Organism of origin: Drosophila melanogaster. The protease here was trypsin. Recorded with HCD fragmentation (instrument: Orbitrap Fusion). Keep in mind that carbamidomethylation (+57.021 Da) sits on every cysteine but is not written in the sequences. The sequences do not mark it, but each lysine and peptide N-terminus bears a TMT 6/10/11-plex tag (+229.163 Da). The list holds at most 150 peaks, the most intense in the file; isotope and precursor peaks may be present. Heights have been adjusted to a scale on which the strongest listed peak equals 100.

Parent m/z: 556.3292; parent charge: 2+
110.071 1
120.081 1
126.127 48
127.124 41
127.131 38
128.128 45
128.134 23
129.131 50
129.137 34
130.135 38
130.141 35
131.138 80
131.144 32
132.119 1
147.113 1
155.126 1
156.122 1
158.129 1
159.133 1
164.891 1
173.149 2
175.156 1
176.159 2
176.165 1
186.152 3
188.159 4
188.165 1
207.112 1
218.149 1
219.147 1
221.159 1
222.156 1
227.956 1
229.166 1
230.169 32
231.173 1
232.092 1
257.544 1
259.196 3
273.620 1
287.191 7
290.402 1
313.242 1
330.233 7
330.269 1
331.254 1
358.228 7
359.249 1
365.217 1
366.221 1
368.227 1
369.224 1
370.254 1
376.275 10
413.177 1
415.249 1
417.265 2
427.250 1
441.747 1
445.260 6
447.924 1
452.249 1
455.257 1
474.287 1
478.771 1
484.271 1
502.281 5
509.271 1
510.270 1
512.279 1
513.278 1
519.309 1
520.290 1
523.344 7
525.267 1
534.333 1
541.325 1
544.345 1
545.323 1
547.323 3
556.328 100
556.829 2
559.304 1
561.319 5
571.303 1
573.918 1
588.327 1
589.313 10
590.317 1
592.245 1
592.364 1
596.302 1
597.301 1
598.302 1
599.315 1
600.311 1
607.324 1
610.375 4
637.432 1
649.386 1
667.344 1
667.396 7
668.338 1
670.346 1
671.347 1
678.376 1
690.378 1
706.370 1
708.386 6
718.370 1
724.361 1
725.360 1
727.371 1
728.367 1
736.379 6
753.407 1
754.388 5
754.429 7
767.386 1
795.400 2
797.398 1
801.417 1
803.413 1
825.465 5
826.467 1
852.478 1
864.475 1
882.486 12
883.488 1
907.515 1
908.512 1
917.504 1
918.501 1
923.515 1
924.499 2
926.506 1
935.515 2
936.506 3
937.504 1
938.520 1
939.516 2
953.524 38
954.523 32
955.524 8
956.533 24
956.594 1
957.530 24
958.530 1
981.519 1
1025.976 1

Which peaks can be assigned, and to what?
| m/z | ion |
|---|---|
| 556.33 | precursor++ |
| 131.14 | tag reporter |
| 129.13 | tag reporter |
| 126.13 | tag reporter |
| 128.13 | tag reporter |
| 127.12 | tag reporter |
| 127.13 | tag reporter |
| 130.14 | tag reporter |
| 130.14 | tag reporter |
| 129.14 | tag reporter |
| 230.17 | whole tag |
| 131.14 | tag reporter |
| 128.13 | tag reporter |
| 376.28 | y1+ |
| 589.31 | b5+ |
| 330.23 | a2+ |
| 754.43 | y5+ |
| 523.34 | y2+ |
| 667.40 | y4+ |
| 287.19 | b1+ |
| 358.23 | b2+ |
| 708.39 | a6+ |
| 736.38 | b6+ |
| 445.26 | b3+ |
| 561.32 | a5+ |
| 825.47 | y6+ |
| 502.28 | b4+ |
| 610.38 | y3+ |
| 547.32 | precursor-H2O++ |
| 259.20 | a1+ |
| 556.83 | precursor++ M+1 |
| 417.27 | a3+ |
| 120.08 | imm F |
| 571.30 | b5-H2O+ |
| 474.29 | a4+ |
| 718.37 | b6-H2O+ |
| 592.36 | y3-H2O+ |
| 427.25 | b3-H2O+ |
| 232.09 | internal SGS |
| 231.17 | whole tag M+1 |
| 590.32 | b5+ M+1 |
| 826.47 | y6+ M+1 |
| 484.27 | b4-H2O+ |
| 649.39 | y4-H2O+ |
| 359.25 | y1-NH3+ |

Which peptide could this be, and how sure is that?
GASGSFK, probability 99%